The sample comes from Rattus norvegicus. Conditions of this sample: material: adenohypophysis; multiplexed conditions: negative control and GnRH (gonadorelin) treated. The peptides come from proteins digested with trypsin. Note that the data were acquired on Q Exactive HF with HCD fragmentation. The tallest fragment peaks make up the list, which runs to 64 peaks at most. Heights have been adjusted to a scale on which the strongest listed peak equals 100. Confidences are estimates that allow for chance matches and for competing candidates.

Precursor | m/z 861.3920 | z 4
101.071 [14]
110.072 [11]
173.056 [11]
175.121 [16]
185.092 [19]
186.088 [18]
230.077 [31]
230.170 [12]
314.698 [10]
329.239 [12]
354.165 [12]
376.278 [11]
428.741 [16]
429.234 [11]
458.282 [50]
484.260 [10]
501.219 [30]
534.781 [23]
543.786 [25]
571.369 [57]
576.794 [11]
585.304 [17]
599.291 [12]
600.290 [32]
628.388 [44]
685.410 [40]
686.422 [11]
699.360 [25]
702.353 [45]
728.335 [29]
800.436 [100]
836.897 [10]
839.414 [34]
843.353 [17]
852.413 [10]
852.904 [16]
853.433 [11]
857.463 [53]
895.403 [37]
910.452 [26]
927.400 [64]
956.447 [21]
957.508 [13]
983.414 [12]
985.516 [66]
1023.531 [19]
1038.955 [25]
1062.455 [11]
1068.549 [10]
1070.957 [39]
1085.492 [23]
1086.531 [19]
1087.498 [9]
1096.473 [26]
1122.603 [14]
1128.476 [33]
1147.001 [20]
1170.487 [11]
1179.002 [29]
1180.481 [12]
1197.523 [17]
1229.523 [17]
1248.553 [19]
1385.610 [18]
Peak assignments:
* 175.121 = y1
* 599.291 = y4
* 728.335 = y5
* 956.447 = y7
* 1085.492 = y8
* 1248.553 = y9
* 1385.610 = y10
* 927.400 = y14 2+
* 1070.957 = y17 2+
* 1128.476 = y18 2+
* 1179.002 = y19 2+
* 1229.523 = y20 2+
* 329.239 = b1
* 458.282 = b2
* 571.369 = b3
* 628.388 = b4
* 685.410 = b5
* 800.436 = b6
* 857.463 = b7
* 985.516 = b8
* 895.403 = y14-CH4SO 2+
* 983.414 = y15-NH3 2+
* 1038.955 = y17-CH4SO 2+
* 1062.455 = y17-NH3 2+
* 1096.473 = y18-CH4SO 2+
* 1147.001 = y19-CH4SO 2+
* 1170.487 = y19-NH3 2+
* 1197.523 = y20-CH4SO 2+
* 1068.549 = b9-H2O
* 173.056 = internal-GD
* 185.092 = internal-PS
* 186.088 = internal-GQ
* 230.077 = internal-GGD
* 101.071 = imm. Q
* 110.072 = imm. H
* 230.170 = tag ion
Best hit: [+229.1629]-VEIGGDGQTTDGTEPSHM[+15.9949]HYELDENYFR 99%
Modified residues: a TMT 6/10/11-plex tag on the N-terminus and oxidation on M18
Elemental formula: C144[13C]4H217N38[15N]O54S
Monoisotopic mass: 3441.5258 Da
Intensity explained: 67%
Bonds covered: 19 of 27
Source protein: Galactocerebrosidase (Galc, G3V6H1)
Protein positions: 100-127
Organism: Rattus norvegicus
Observed mass: 3441.539 Da
Order not fixed by the main ion series: G12-E14, P15-M18, L22-D23, N25-F27